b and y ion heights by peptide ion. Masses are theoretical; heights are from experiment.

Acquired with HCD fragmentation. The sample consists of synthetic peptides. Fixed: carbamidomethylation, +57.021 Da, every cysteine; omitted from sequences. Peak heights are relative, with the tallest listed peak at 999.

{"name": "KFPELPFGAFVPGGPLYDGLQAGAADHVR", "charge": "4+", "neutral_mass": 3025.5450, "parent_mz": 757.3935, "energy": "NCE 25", "mz_array": [175.119, 206.127, 274.187, 276.171, 334.677, 356.705, 363.188, 398.707, 411.246, 458.750, 462.736, 494.269, 502.266, 519.278, 526.273, 528.271, 547.278, 547.789, 567.803, 597.310, 598.636, 605.302, 615.350, 617.337, 631.659, 665.863, 668.347, 686.834, 694.374, 722.885, 723.368, 725.369, 743.376, 772.390, 791.902, 796.406, 804.741, 820.413, 842.436, 848.924, 897.450, 916.493, 924.465, 946.984, 987.530, 1020.518, 1094.570, 1134.598, 1209.597, 1233.667], "intensity_array": [9, 2, 4, 10, 2, 4, 7, 7, 19, 13, 4, 78, 2, 4, 8, 11, 4, 7, 98, 15, 574, 5, 33, 123, 44, 6, 8, 12, 3, 6, 4, 31, 8, 13, 37, 21, 4, 31, 3, 47, 999, 18, 12, 31, 93, 10, 14, 123, 8, 110], "assignment": ["y1", "y3 2+", "y2", "b2", "y6 2+", "b6 2+", "y7 2+", "y8 2+", "y3", "b8 2+", "y9 2+", "b9 2+", "b4", "y10 2+", "y4", "y15 3+", "y16 3+", "y11 2+", "b10 2+", "y5", "y18 3+", "y12 2+", "b5", "b11 2+", "y19 3+", "b12 2+", "y6", "y13 2+", "b13 2+", "b14 2+", "y22 3+", "y7", "y14 2+", "y23 3+", "y15 2+", "y8", "y24 3+", "y16 2+", "y25 3+", "y17 2+", "y18 2+", "b8", "y9", "y19 2+", "b9", "y20 2+", "y11", "b10", "y12", "b11"]}

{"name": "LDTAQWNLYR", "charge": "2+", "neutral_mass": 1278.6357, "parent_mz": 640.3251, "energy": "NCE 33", "mz_array": [175.119, 229.118, 330.166, 338.182, 401.203, 440.227, 451.266, 475.746, 529.262, 565.309, 751.389, 879.447, 950.484, 1051.532, 1166.559], "intensity_array": [999, 719, 249, 383, 78, 46, 171, 47, 92, 539, 928, 711, 342, 270, 216], "assignment": ["y1", "b2", "b3", "y2", "b4", "y6 2+", "y3", "y7 2+", "b5", "y4", "y5", "y6", "y7", "y8", "y9"]}

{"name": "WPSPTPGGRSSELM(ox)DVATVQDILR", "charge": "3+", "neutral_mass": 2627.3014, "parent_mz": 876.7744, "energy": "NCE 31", "mz_array": [175.119, 284.139, 371.171, 401.287, 516.314, 569.272, 644.373, 743.441, 807.865, 844.489, 915.526, 1014.594, 1030.526, 1081.050, 1129.576, 1173.092, 1221.618], "intensity_array": [233, 245, 606, 359, 99, 40, 196, 203, 49, 504, 744, 387, 787, 202, 999, 479, 241], "assignment": ["y1", "b2", "b3", "y3", "y4", "b5", "y5", "y6", "b15 2+", "y7", "y8", "y9", "y19 2+", "y20 2+", "y21 2+", "y22 2+", "y23 2+"]}

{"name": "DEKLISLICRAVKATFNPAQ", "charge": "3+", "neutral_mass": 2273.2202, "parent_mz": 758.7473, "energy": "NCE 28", "mz_array": [147.076, 218.114, 245.077, 315.166, 373.172, 429.209, 486.256, 488.267, 599.340, 650.358, 699.892, 799.456, 799.458, 838.451, 894.993, 951.535, 980.538, 1064.583], "intensity_array": [999, 115, 72, 581, 128, 46, 321, 45, 198, 73, 142, 79, 79, 191, 255, 246, 219, 166], "assignment": ["y1", "y2", "b2", "y3", "b3", "y4", "b4", "y9 2+", "b5", "b11 2+", "b12 2+", "b7", "b14 2+", "y15 2+", "y16 2+", "y17 2+", "b17 2+", "b19 2+"]}

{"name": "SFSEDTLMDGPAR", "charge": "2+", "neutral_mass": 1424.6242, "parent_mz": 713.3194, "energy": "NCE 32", "mz_array": [175.119, 235.108, 246.156, 322.140, 343.209, 400.230, 515.257, 646.298, 759.382, 860.429, 975.456, 1104.499, 1191.531], "intensity_array": [194, 403, 28, 124, 73, 999, 315, 563, 336, 351, 463, 198, 587], "assignment": ["y1", "b2", "y2", "b3", "y3", "y4", "y5", "y6", "y7", "y8", "y9", "y10", "y11"]}

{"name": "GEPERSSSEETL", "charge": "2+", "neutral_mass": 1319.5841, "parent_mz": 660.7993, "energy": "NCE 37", "mz_array": [132.102, 187.071, 233.150, 415.686, 480.207, 544.728, 567.767, 569.268, 656.300, 743.332, 830.364, 908.432, 959.406, 1037.475, 1088.449, 1134.527, 1189.497], "intensity_array": [504, 412, 915, 16, 56, 19, 18, 120, 45, 81, 168, 85, 892, 60, 999, 721, 140], "assignment": ["y1", "b2", "y2", "b8 2+", "b9 2+", "b10 2+", "y10 2+", "b5", "b6", "b7", "b8", "y8", "b9", "y9", "b10", "y10", "b11"]}

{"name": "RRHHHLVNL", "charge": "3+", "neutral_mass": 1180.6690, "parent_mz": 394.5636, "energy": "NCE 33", "mz_array": [132.102, 157.108, 246.145, 294.167, 313.210, 362.697, 419.239, 450.268, 468.773, 525.794, 587.327], "intensity_array": [125, 17, 59, 98, 47, 999, 561, 28, 154, 228, 50], "assignment": ["y1", "b2 2+", "y2", "b4 2+", "b2", "b5 2+", "b6 2+", "b3", "b7 2+", "b8 2+", "b4"]}

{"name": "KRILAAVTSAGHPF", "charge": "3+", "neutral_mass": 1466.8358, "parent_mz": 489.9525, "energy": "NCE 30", "mz_array": [166.086, 263.139, 291.708, 327.227, 358.672, 376.761, 427.285, 457.219, 479.243, 511.371, 528.257, 582.409, 603.359, 615.289, 653.446, 716.336, 752.514, 815.405], "intensity_array": [154, 627, 70, 306, 121, 283, 84, 140, 69, 91, 420, 251, 70, 830, 933, 999, 502, 81], "assignment": ["y1", "y2", "b5 2+", "b6 2+", "y7 2+", "b7 2+", "b8 2+", "y4", "y10 2+", "b4", "y5", "b5", "b12 2+", "y6", "b6", "y7", "b7", "y8"]}

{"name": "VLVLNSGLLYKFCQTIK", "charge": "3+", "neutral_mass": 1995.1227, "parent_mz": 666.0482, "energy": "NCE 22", "mz_array": [147.113, 213.160, 312.228, 544.284, 600.826, 685.879, 729.395, 786.416, 842.958, 892.492, 949.034, 1087.560], "intensity_array": [31, 341, 110, 45, 52, 35, 41, 212, 442, 999, 101, 41], "assignment": ["y1", "b2", "b3", "y8 2+", "y9 2+", "y11 2+", "y12 2+", "y13 2+", "y14 2+", "y15 2+", "y16 2+", "y8"]}